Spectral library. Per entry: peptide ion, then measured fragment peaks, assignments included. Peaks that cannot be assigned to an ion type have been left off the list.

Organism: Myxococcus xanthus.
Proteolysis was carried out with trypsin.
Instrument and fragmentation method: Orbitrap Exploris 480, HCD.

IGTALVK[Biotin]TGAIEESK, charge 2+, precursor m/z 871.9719
254.150	9	b3-H2O+
272.161	13	b3+
315.203	9	a4+
325.187	20	b4-H2O+
343.198	36	b4+
363.188	12	y3+
428.288	14	a5+
456.285	17	b5+
492.229	26	y4+
555.355	10	b6+
586.285	11	y9-NH3++
594.799	11	y9++
605.314	10	y5+
644.334	17	y10++
676.350	9	y6+
700.876	19	y11++
733.372	53	y7+
736.395	9	y12++
777.914	7	y13-H2O++
834.420	74	y8+
862.968	30	p-H2O++
891.515	11	b7-H2O+
909.524	13	b7+
1188.592	100	y9+
1287.662	63	y10+
1400.744	34	y11+
1471.788	7	y12+
1596.833	7	b14+
Confidence: 0.90

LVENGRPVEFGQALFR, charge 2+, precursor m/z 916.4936
305.161	20	y2-NH3+
322.185	7	y2+
342.202	5	b3+
418.243	8	y3-NH3+
435.270	5	y3+
489.280	4	y4-NH3+
652.340	11	b6-NH3+
663.843	10	b12++
669.368	51	b6+
688.871	12	y12++
691.380	11	y6+
699.366	20	b13++
737.379	11	y13-NH3++
745.897	100	y13++
755.901	4	b14++
801.898	7	y14-NH3++
810.419	9	y14++
838.454	42	y7+
859.947	7	y15++
865.485	6	b8+
907.492	27	p-H2O++
907.984	93	p-NH3++
967.507	12	y8+
994.533	35	b9+
1141.617	6	b10+
1163.620	99	y10+
1198.613	6	b11+
1326.695	9	b12+
1359.711	7	y12-NH3+
1397.716	12	b13+
1473.738	7	y13-NH3+
1510.792	17	b14+
1602.782	9	y14-NH3+
1657.862	32	b15+
Confidence: 0.99